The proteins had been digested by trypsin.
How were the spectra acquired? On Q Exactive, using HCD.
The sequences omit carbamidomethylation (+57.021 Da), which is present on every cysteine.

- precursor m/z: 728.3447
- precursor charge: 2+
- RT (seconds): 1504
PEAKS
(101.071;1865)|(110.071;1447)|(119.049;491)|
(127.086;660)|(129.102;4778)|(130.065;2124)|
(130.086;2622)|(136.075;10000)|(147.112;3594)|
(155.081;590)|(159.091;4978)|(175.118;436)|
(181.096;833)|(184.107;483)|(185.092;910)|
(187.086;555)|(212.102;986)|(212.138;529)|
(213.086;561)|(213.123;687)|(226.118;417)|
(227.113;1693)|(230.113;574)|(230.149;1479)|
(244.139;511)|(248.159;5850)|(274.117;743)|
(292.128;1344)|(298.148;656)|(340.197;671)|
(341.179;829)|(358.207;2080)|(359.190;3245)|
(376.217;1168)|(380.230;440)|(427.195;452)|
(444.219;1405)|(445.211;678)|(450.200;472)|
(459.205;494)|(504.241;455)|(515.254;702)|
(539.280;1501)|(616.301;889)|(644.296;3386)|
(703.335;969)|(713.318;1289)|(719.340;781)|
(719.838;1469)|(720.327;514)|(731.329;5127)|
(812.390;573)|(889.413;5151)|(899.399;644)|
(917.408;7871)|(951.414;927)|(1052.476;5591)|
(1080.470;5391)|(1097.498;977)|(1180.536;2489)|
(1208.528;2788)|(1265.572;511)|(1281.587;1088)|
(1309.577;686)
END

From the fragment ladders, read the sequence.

Precursor record: m/z 728.3447 | charge 2+ | neutral mass 1454.675 Da.

y series | from C-terminus | start H2O + H+ (19.018):
y1 147.112: +128.094 = K
y2 248.159: +101.047 = T
y3 376.217: +128.058 = Q
y4 539.280: +163.063 = Y
y6 812.390: +273.110 = maybe C(+57.02) + L/I, or S + W; order not shown
The last y ion falls 643.29 short of MH+, which corresponds to an unassigned stretch

In the b series, reading runs from the N-terminus and begins at a proton (1.007):
b2 244.139: +243.132 = maybe D + K, or R + S; order not shown
b4 444.219: +200.080 = maybe A + E; order not shown
b5 515.254: +71.035 = A
b6 644.296: +129.042 = E
b7 731.329: +87.033 = S
b8 917.408: +186.079 = W
b9 1080.470: +163.062 = Y
b10 1208.528: +128.058 = Q
b11 1309.577: +101.049 = T
Difference between MH+ less water and the last b ion: 128.09 = K

Partial sequence: (243.132 Da)(200.080 Da)AESWYQTK.

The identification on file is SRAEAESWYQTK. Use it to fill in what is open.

The gap of 243.132 is SR, calculated 243.133.
The gap of 200.080 is AE, calculated 200.080.
Whole peptide: calculated 1454.679 Da, measured 1454.675.

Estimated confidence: very strong, 99%
Ions assigned: 147.112 (y1), 248.159 (y2), 376.217 (y3), 539.280 (y4), 812.390 (y6), 244.139 (b2), 444.219 (b4), 515.254 (b5), 644.296 (b6), 731.329 (b7), 917.408 (b8), 459.205 (b8^2), 1080.470 (b9), 1208.528 (b10), 1309.577 (b11), 129.102 (y1-18), 130.086 (y1-17), 230.149 (y2-18), 358.207 (y3-18), 359.190 (y3-17), 227.113 (b2-17), 298.148 (b3-17), 427.195 (b4-17), 713.318 (b7-18), 899.399 (b8-18), 450.200 (b8-18^2), 616.301 (a6), 703.335 (a7), 889.413 (a8), 1052.476 (a9), 1180.536 (a10), 1281.587 (a11), 719.340 (p-18^2), 719.838 (p-17^2), 212.102 (int QT-18), 230.113 (int QT), 274.117 (int SW), 292.128 (int YQ), 101.071 (immonium Q), 136.075 (immonium Y), 159.091 (immonium W)